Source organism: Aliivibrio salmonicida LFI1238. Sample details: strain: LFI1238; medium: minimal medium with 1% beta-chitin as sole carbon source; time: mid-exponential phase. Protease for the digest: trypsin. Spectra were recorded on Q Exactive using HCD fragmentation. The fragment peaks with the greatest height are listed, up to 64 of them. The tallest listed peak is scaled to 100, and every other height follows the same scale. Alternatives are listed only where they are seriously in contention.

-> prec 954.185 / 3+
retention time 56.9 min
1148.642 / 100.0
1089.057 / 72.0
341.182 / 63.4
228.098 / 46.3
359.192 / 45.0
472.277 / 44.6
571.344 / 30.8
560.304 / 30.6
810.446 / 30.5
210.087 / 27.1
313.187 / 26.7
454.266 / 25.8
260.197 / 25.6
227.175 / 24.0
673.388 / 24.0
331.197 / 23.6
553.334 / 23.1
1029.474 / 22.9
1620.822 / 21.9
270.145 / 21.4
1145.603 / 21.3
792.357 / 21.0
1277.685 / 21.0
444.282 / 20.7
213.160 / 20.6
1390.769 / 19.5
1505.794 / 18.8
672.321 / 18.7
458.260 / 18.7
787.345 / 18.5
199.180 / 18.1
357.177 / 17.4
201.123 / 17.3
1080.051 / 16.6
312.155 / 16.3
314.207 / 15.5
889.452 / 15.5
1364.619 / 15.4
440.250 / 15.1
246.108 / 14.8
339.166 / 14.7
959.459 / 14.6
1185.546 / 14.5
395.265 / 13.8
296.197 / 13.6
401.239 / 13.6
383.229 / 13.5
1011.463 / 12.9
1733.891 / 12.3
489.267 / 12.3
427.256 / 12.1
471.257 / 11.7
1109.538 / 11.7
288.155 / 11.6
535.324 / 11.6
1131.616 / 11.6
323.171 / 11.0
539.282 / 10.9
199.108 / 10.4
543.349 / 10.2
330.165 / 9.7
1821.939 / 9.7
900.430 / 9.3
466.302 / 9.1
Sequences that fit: {"ASSLIVLPTGTSLDDLEPQLHLANDLK": "almost certain, 99%"}
Modified residues: none | Elemental formula: C126H210N32O43 | Matched intensity: 71% | Source protein: DNA-binding protein, putative plasmid partition protein (VSAL_p320_08, B6ET51) | Position in protein: 104-130 | Species: Aliivibrio salmonicida | Order not shown by the fragments: A1-S3, P8-S12, P18-L20, N24-D25, L26-K27
Annotated peaks:
1148.642 / 100.0 y10
1089.057 / 72.0 y20^2+
341.182 / 63.4 b4-H2O
228.098 / 46.3 b3-H2O
359.192 / 45.0 b4
472.277 / 44.6 b5
571.344 / 30.8 b6
560.304 / 30.6 y5
810.446 / 30.5 y7
210.087 / 27.1 ?
313.187 / 26.7 ?
454.266 / 25.8 b5-H2O
260.197 / 25.6 y2
227.175 / 24.0 LI internal
673.388 / 24.0 y6
331.197 / 23.6 a4
553.334 / 23.1 b6-H2O
1029.474 / 22.9 ?
1620.822 / 21.9 y14
270.145 / 21.4 SSL-H2O internal
1145.603 / 21.3 y21^2+
792.357 / 21.0 ?
1277.685 / 21.0 y11
444.282 / 20.7 a5
213.160 / 20.6 IV internal
1390.769 / 19.5 y12
1505.794 / 18.8 y13
672.321 / 18.7 ?
458.260 / 18.7 ?
787.345 / 18.5 ?
199.180 / 18.1 LI-CO internal
357.177 / 17.4 PTGT internal
201.123 / 17.3 SL internal
1080.051 / 16.6 y20-H2O^2+
312.155 / 16.3 ?
314.207 / 15.5 SLI internal
889.452 / 15.5 ?
1364.619 / 15.4 ?
440.250 / 15.1 ?
246.108 / 14.8 b3
339.166 / 14.7 ?
959.459 / 14.6 ?
1185.546 / 14.5 ?
395.265 / 13.8 ?
296.197 / 13.6 SLI-H2O internal
401.239 / 13.6 SSLI internal
383.229 / 13.5 ?
1011.463 / 12.9 ?
1733.891 / 12.3 y15
489.267 / 12.3 y4
427.256 / 12.1 ?
471.257 / 11.7 y4-H2O
1109.538 / 11.7 ?
288.155 / 11.6 SSL internal
535.324 / 11.6 ?
1131.616 / 11.6 y10-NH3
323.171 / 11.0 ?
539.282 / 10.9 ?
199.108 / 10.4 PT internal
543.349 / 10.2 a6
330.165 / 9.7 ?
1821.939 / 9.7 ?
900.430 / 9.3 ?
466.302 / 9.1 ?